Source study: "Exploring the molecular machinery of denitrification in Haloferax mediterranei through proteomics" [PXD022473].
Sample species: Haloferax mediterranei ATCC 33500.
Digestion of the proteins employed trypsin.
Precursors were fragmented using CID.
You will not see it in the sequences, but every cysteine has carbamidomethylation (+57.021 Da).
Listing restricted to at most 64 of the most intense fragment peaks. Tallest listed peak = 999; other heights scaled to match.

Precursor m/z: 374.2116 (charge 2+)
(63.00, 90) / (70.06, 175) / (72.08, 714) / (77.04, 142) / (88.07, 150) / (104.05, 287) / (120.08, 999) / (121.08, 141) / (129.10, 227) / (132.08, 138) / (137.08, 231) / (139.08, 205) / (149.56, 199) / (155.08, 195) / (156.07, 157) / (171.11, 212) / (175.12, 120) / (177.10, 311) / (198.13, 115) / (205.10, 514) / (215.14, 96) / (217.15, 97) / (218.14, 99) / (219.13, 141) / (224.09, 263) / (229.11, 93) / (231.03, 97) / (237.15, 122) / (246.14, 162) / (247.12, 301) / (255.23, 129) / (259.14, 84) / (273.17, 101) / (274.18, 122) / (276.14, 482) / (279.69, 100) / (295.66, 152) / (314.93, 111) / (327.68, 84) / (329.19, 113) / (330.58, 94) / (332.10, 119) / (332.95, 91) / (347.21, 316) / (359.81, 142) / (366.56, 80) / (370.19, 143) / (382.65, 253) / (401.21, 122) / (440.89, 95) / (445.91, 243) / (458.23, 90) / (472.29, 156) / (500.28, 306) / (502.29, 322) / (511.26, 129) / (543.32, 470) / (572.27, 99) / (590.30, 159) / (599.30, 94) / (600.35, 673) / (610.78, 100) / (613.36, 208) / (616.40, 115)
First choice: FGAVPTR (fairly high)
Backbone bonds with an ion: 4 of 6; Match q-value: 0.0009; Protein match: SOS response-associated peptidase (HFX_1676, I3R572); Taxon: Haloferax mediterranei; Stretches of unproven order: V4-T6
Interpreted peaks: 70.06 imm. P, 72.08 imm. V, 120.08 imm. F, 175.12 y1, 177.10 a2, 205.10 b2, 259.14 y2-NH3, 276.14 b3, 472.29 y4, 543.32 y5, 600.35 y6